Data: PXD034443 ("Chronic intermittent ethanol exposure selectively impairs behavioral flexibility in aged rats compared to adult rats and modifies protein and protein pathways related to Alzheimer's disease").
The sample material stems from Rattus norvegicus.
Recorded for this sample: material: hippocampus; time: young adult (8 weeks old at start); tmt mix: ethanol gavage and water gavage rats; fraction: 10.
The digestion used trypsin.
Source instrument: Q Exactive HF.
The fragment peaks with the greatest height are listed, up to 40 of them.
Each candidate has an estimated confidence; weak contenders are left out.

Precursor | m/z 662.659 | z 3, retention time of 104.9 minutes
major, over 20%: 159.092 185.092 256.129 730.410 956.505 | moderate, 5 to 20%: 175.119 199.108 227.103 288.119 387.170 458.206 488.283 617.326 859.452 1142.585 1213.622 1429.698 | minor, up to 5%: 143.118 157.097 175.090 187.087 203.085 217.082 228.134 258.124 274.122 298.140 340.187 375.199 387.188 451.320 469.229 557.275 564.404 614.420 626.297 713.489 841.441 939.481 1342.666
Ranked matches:
1. (+42.01)-AAAMAVSEAWPELELAER [99%]
PTMs: acetylation on the N-terminus
Molecular formula: C87H136N22O29S
Theoretical neutral mass: 1984.9564 Da
Backbone bonds with an ion: 15 of 17
Residues the ladder does not order: A1-A2, A16-E17
Annotation: 956.505: y8, 256.129: b3, 185.092: b2, 159.092: imm(W), 730.410: y6, 387.170: b4, 458.206: b5, 859.452: y7, 1142.585: y9, 617.326: y5, 488.283: y4, 1213.622: y10, 227.103: internal-PE, 288.119: internal-SEA, 1429.698: y12, 175.119: y1, 199.108: internal-PE-CO, 557.275: b6, 217.082: internal-SE, 203.085: internal-AM, 228.134: a3, 469.229: internal-PELE, 375.199: y3, 274.122: internal-AAM, 175.090: internal-AM-CO, 340.187: internal-PEL, 258.124: internal-AW, 157.097: a2, 939.481: y8-NH3, 841.441: y7-H2O, 1342.666: y11, 626.297: b7-H2O, 387.188: internal-AVSE